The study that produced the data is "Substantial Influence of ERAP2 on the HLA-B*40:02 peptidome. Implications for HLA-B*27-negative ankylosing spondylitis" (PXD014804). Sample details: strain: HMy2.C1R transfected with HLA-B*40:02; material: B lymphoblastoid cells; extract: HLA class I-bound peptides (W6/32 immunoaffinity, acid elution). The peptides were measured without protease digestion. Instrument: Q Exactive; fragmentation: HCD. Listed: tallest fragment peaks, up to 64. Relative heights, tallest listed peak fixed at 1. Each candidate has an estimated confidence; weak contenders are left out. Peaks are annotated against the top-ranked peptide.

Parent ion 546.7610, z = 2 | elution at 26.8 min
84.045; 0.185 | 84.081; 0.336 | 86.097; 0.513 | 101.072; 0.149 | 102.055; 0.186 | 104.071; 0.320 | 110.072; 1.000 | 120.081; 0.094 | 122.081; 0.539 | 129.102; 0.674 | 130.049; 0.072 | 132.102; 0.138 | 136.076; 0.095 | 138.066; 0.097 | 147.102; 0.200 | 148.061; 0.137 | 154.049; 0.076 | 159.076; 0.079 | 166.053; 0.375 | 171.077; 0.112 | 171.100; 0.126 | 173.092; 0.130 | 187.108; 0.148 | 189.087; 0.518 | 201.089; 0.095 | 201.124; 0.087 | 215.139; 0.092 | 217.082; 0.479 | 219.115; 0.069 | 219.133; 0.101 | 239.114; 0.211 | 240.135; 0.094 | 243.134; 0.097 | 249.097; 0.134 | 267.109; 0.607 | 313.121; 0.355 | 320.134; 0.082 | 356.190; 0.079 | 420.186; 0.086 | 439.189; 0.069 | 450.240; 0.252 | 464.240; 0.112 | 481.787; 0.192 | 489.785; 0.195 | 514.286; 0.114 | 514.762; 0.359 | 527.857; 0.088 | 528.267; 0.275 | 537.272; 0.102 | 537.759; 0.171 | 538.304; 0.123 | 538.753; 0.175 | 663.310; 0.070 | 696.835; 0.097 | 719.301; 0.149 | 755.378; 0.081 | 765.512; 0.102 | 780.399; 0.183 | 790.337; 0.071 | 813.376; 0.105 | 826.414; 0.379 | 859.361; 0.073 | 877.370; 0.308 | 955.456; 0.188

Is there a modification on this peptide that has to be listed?
Yep: oxidation on M10.

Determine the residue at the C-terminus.
M, that is, methionine.

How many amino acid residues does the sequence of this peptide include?
Peptide length = 10 residues.

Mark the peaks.
166.053,y1 +M(ox)
313.121,y2 +F
755.378,y7
826.414,y8 +A
955.456,y9 +E
267.109,b2 +HE
780.399,b8
464.240,b9 2+ +F
249.097,b2-H2O
320.134,b3-H2O
239.114,a2
514.762,prec-CH4SO 2+
537.759,prec-H2O 2+
84.045,imm. E-H2O
84.081,imm. K-NH3
102.055,imm. E
110.072,imm. H
120.081,imm. F

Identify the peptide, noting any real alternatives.
HEASGKAVFM(ox) [firm]

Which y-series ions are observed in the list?
y1, y2, y7, y8 and y9.

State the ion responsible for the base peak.
m/z 110.072 is due to imm. H, that is, the immonium ion of histidine.

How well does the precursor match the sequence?
We calculate m/z 546.7608, so the error is +0.4 ppm.

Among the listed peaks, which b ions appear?
b2, b8 and b9.